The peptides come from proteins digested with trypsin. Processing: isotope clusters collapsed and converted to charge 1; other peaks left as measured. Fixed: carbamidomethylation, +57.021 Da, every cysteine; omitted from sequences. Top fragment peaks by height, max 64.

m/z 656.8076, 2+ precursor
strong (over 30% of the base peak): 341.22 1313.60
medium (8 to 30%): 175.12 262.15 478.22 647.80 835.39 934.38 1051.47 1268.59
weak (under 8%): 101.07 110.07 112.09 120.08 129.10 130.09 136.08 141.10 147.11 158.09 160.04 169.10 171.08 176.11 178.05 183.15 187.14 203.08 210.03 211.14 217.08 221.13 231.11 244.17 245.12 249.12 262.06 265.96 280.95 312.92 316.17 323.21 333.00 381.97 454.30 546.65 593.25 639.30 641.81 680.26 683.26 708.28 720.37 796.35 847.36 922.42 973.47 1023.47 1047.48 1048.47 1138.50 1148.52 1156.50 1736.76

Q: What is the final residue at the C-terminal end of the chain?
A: Arginine [R].

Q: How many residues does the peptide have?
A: 11 residues long.

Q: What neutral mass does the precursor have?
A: It comes to 1311.601 Da, via (m/z − 1.00728) × 2.

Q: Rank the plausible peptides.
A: TRAYIDS[Formyl]TDSR (prob. 90%)

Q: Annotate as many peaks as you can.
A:
- 112.09: imm R-NH3
- 136.08: imm Y
- 158.09: y(1)-NH3
- 175.12: y(1)
- 245.12: y(2)-NH3
- 262.15: y(2)
- 478.22: y(4)
- 593.25: y(5)
- 647.80: precursor-H2O^2+
- 708.28: y(6)
- 720.37: b(6)
- 835.39: b(7)
- 1023.47: a(9)
- 1051.47: b(9)
- 1138.50: b(10)

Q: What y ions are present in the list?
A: y1, y2, y4, y5 and y6.

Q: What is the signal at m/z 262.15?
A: For m/z 262.15, the assignment is y(2): the last 2 residues (SR), charge 1+.